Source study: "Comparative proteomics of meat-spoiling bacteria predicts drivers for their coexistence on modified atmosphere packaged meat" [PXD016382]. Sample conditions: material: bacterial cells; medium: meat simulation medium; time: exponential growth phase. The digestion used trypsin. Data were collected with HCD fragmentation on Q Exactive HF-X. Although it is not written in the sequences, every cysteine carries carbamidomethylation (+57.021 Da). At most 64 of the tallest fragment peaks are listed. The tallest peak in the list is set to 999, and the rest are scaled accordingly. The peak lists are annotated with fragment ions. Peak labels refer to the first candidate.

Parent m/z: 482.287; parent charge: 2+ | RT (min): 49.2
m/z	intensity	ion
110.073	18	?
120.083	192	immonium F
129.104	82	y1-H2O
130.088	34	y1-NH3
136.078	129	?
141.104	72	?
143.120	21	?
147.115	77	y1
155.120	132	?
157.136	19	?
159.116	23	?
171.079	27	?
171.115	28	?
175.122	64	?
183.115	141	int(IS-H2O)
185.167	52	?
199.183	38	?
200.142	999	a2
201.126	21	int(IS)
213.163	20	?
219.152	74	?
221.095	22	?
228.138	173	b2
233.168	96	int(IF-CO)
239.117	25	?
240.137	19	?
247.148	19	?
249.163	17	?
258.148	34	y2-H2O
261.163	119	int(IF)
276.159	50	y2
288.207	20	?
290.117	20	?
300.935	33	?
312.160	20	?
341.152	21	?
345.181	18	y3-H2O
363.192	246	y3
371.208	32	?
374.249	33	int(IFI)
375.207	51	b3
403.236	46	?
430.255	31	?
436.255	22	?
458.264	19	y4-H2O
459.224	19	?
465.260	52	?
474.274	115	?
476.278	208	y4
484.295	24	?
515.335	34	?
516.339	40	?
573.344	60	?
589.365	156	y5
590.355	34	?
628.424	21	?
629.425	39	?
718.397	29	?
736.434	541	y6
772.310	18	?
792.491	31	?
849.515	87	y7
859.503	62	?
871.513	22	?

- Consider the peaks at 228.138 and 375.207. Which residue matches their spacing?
  The residue matching the gap of 147.069 is phenylalanine (F), residue mass 147.068.

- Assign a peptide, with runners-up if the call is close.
  NIFIISEK
Match probability: 99%
Could also be: none

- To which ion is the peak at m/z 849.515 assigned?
  The peak at m/z 849.515 is assigned to y7, which represents the last 7 residues (IFIISEK), charge 1+.